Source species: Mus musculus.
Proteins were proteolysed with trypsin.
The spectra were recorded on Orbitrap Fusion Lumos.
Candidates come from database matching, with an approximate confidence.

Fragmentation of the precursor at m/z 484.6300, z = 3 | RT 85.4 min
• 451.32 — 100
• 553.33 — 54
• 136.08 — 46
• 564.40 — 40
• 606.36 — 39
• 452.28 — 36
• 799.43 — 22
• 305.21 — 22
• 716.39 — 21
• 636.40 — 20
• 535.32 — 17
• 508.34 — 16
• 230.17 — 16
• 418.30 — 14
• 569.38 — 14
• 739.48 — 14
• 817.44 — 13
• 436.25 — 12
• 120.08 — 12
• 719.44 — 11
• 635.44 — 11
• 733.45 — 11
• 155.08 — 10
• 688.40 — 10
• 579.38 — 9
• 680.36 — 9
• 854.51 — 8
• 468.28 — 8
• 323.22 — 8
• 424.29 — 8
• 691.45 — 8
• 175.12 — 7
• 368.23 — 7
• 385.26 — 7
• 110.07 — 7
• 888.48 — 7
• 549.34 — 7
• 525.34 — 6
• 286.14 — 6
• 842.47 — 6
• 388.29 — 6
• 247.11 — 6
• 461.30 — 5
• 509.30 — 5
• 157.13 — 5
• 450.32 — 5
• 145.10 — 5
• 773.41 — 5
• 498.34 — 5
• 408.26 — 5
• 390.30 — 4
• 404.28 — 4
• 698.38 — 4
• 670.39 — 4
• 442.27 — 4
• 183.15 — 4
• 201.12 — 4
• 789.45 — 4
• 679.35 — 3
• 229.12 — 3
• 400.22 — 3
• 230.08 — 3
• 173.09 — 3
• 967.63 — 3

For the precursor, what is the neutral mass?
Using (m/z − 1.00728) × 3, the mass is 1450.868 Da.

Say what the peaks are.
451.32 -> y1 | 564.40 -> y2 | 635.44 -> y3 | 452.28 -> b1 | 553.33 -> b2 | 716.39 -> b3 | 817.44 -> b4 | 888.48 -> b5 | 535.32 -> b2-H2O | 698.38 -> b3-H2O | 799.43 -> b4-H2O | 424.29 -> a1 | 525.34 -> a2 | 688.40 -> a3 | 789.45 -> a4 | 145.10 -> internal TA-CO | 155.08 -> internal TA-H2O | 173.09 -> internal TA | 120.08 -> immonium F | 136.08 -> immonium Y | 305.21 -> tag ion

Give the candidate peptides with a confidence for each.
(tmtpro)-FTYTALK(tmtpro) (confidence 99%)

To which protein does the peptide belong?
Collagen alpha-1(II) chain (Col2a1, P28481), residues 1429 to 1435.

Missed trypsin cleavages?
Zero.

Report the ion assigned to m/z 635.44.
It is y3 at m/z 635.44: the last 3 residues (ALK), charge 1+.